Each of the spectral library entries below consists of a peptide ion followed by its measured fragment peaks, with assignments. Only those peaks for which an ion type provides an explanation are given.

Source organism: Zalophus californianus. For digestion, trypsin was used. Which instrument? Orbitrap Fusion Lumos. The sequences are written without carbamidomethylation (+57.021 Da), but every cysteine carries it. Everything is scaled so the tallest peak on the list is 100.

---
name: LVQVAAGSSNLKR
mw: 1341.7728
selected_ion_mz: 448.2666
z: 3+
mass: [175.120, 185.166, 200.140, 213.161, 381.219, 416.737, 452.256, 556.815, 557.306, 617.376, 704.407, 761.430, 832.467, 903.504]
abundance: [84, 90, 47, 24, 37, 40, 28, 25, 30, 25, 24, 88, 65, 100]
annotation: ["y1+", "a2+", "y3-NH3++", "b2+", "y7++", "y8++", "y9++", "y11-H2O++", "y11-NH3++", "y5+", "y6+", "y7+", "y8+", "y9+"]
Est. probability: 0.99

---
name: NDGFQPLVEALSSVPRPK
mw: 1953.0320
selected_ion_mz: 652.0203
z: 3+
mass: [183.149, 185.165, 202.083, 211.145, 213.160, 230.078, 287.100, 439.257, 497.322, 510.295, 596.392, 683.425, 696.919, 751.944, 752.441, 770.457, 883.541, 954.580, 1083.624, 1182.693, 1392.832]
abundance: [24, 25, 16, 31, 24, 60, 30, 18, 69, 16, 19, 44, 69, 31, 36, 100, 45, 51, 67, 36, 46]
annotation: ["PL-CO internal", "LV-CO internal", "a2+", "PL internal", "LV internal", "b2+", "b3+", "PLVE internal", "y4+", "PLVEA internal", "y5+", "y6+", "y13++", "y14-H2O++", "y7-H2O+", "y7+", "y8+", "y9+", "y10+", "y11+", "y13+"]
Est. probability: 0.99

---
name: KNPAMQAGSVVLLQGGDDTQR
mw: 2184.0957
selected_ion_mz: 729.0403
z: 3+
mass: [158.092, 175.118, 186.087, 213.160, 216.098, 226.118, 242.150, 299.171, 404.225, 429.688, 434.210, 483.745, 519.252, 542.276, 670.336, 691.301, 748.323, 859.358, 867.417, 876.383, 885.426, 966.481, 984.493, 989.464, 1083.561, 1102.549, 1196.642]
abundance: [11, 28, 12, 8, 7, 9, 12, 13, 28, 10, 11, 11, 27, 7, 9, 22, 100, 46, 23, 54, 18, 9, 39, 41, 34, 19, 13]
annotation: ["y1-NH3+", "y1+", "QG internal", "VL internal", "AGS internal", "b2-NH3+", "LQ internal", "LQG internal", "y3+", "y8-H2O++", "b9-H2O++", "b10-H2O++", "y4+", "b5+", "b6+", "y6+", "y7+", "y8-NH3+", "b9-H2O+", "y8+", "b9+", "b10-H2O+", "b10+", "y9+", "b11+", "y10+", "b12+"]
Est. probability: 0.99